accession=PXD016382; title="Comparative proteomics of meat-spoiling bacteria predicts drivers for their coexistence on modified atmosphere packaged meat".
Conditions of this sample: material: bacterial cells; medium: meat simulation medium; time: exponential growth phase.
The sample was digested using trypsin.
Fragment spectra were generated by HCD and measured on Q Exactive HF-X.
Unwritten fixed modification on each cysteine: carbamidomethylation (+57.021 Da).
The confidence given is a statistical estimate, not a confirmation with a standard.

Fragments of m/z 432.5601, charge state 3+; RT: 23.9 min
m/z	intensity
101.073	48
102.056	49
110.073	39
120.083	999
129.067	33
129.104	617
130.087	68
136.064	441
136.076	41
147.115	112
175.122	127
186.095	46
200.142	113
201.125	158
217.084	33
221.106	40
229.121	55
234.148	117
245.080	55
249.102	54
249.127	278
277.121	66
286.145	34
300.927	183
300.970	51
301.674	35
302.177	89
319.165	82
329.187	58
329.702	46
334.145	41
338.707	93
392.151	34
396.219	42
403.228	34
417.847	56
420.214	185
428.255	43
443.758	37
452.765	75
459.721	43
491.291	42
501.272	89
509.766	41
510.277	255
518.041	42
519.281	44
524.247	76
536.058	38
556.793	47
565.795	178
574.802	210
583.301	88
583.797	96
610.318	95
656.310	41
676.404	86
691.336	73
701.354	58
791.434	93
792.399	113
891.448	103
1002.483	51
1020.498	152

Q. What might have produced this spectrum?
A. FEDIDGKKESK
Estimated confidence: high

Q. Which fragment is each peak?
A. E immonium = 102.06; F immonium = 120.08; y1-18 = 129.10; y1-17 = 130.09; y1 = 147.12; int DI-28 = 201.13; int ES = 217.08; int DI = 229.12; y2 = 234.15; int ED = 245.08; a2 = 249.13; b2 = 277.12; int IDG = 286.15; y8(3+) = 302.18; y6-18(2+) = 329.70; y6(2+) = 338.71; b3 = 392.15; y7(2+) = 396.22; y8-18(2+) = 443.76; y8(2+) = 452.77; y4 = 491.29; y9-18(2+) = 501.27; y9(2+) = 510.28; y10-18(2+) = 565.80; y10(2+) = 574.80; y6 = 676.40; y7 = 791.43